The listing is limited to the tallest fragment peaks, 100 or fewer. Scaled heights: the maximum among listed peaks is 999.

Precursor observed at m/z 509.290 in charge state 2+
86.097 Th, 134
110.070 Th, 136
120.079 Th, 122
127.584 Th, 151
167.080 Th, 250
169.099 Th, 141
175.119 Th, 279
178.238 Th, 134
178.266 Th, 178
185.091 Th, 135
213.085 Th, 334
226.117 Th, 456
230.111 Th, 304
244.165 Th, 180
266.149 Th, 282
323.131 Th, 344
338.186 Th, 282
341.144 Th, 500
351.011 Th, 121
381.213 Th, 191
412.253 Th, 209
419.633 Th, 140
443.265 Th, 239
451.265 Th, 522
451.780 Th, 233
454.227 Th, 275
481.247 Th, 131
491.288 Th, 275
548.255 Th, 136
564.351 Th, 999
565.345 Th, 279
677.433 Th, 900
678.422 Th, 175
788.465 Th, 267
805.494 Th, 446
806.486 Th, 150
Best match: [Formyl]-SPQLLIYR
Est. probability: 75%
Also possible: [Formyl]-SPQILIYR 10%
Assigned peaks for the leading candidate:
| m/z | ion |
|---|---|
| 86.097 | immonium L/I |
| 175.119 | y1 |
| 185.091 | a2 |
| 213.085 | b2 |
| 226.117 | internal PQ |
| 323.131 | b3-H2O |
| 338.186 | y2 |
| 341.144 | b3 |
| 443.265 | y7-NH3^2+ |
| 451.265 | y3 |
| 451.780 | y7^2+ |
| 454.227 | b4 |
| 564.351 | y4 |
| 677.433 | y5 |
| 788.465 | y6-NH3 |
| 805.494 | y6 |

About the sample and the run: Recorded for this sample: organism: Saccharomyces cerevisiae. Digestion protease: trypsin. MS/MS fragmentation: HCD.